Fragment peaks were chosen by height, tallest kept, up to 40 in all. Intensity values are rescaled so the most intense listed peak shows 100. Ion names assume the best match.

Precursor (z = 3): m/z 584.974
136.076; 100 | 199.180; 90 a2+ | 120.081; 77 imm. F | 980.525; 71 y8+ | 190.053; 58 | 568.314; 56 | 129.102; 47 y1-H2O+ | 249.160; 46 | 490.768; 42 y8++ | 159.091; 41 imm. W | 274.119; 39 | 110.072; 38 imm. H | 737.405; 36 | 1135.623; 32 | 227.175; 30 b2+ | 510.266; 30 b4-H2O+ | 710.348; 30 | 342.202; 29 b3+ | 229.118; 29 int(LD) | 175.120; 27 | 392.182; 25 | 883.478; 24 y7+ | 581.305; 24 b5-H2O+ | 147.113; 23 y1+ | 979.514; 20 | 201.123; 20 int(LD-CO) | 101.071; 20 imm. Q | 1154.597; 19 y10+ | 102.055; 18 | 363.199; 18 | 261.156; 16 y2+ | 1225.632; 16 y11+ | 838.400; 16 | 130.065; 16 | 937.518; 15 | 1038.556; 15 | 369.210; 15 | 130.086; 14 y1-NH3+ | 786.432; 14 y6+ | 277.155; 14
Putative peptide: LLDWASSPPHLQFNK, probability 0.99
Chemical formula: C82H121N21O22; Theoretical neutral mass: 1751.8995 Da; Bonds covered: 9 of 14; Taxon: Mus musculus; Precursor neutral mass: 1751.900 Da; Residues the ladder does not order: H10-F13

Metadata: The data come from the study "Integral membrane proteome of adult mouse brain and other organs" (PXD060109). The material is from Mus musculus. Conditions of this sample: genotype: wild type; material: intestine; extract: integral membrane fraction (carbonate-extracted); time: adult. Protease: trypsin.